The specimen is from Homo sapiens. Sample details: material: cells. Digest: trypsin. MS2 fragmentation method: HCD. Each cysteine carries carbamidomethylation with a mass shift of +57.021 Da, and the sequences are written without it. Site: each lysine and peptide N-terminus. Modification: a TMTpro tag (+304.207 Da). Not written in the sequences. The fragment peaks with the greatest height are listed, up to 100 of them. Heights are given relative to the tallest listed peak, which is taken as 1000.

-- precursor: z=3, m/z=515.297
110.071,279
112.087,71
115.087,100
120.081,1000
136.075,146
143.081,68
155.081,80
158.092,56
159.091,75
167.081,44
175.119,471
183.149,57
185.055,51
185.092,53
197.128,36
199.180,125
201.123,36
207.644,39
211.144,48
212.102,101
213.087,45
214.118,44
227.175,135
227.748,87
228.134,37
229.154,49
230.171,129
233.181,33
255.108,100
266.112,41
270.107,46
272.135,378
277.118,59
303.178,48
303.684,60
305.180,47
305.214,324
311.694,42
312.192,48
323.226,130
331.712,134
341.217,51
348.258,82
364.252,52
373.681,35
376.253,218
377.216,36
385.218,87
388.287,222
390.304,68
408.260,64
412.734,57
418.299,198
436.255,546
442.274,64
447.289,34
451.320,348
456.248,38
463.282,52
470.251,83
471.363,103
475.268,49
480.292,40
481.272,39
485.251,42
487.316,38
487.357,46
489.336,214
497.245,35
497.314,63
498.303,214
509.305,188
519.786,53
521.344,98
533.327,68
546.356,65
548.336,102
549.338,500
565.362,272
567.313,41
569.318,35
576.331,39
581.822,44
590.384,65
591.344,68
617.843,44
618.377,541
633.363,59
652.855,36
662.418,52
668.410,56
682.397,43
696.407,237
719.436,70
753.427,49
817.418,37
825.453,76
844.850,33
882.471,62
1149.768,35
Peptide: MIFEGPNK
Match probability: 99%
Other possibilities: none found
Intensity explained: 35%; Backbone bonds with an ion: 7 of 7; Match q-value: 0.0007; Protein's organism: Homo sapiens; Order taken from the database: none
Ion assignments: y1 451.320, y2 565.362, y3 662.418, y3++ 331.712, y4 719.436, b1 436.255, b2 549.338, b3 696.407, b4 825.453, b5 882.471, y2-NH3 548.336, a1 408.260, a2 521.344, a3 668.410, F immonium 120.081, whole tag 305.214